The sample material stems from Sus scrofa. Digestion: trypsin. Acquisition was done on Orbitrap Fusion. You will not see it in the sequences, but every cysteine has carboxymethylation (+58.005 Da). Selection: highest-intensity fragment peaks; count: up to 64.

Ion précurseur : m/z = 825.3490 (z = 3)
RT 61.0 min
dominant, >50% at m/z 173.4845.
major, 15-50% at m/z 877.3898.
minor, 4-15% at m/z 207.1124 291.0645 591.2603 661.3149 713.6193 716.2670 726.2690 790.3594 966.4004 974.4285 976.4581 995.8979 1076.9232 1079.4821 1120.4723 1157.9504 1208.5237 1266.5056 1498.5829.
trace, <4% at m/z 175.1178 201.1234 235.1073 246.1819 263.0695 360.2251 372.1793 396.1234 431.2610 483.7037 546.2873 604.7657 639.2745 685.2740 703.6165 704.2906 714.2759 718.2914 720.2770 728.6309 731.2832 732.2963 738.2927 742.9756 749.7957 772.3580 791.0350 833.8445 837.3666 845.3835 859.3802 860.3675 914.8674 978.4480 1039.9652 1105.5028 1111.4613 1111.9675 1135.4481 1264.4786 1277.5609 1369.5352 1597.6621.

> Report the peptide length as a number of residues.
A total of 21 residues.

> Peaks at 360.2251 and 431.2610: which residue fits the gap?
The peaks are 71.0359 apart, matching alanine (A) with residue mass 71.0371.

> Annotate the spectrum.
246.18 y2 +VK | 360.23 y3 +N | 431.26 y4 +A | 546.29 y5 +D | 661.31 y6 +D | 790.36 y7 +E | 877.39 y8 +S | 976.46 y9 +V | 1105.50 y10 +E | 1266.51 y11 +C | 1039.97 y18++ | 1120.47 y19++ +C | 235.11 b2 +AY | 396.12 b3 +C | 738.29 b6 +GER | 966.40 b8 +VE | 483.70 b8++ | 1079.48 b9 +L | 1208.52 b10 +E | 604.77 b10++ | 1369.54 b11 +C | 685.27 b11++ | 1498.58 b12 +E | 749.80 b12++ | 1597.66 b13 +V | 859.38 y8-H2O | 860.37 y8-NH3 | 1111.46 y19-H2O++ | 1111.97 y19-NH3++ | 720.28 b6-H2O | 833.84 b14-H2O++ | 207.11 a2 | 263.07 internal EC-CO | 291.06 internal EC | 372.18 internal ELE

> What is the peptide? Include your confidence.
1) AYCGERVELECEVSEDDANVK [0.99]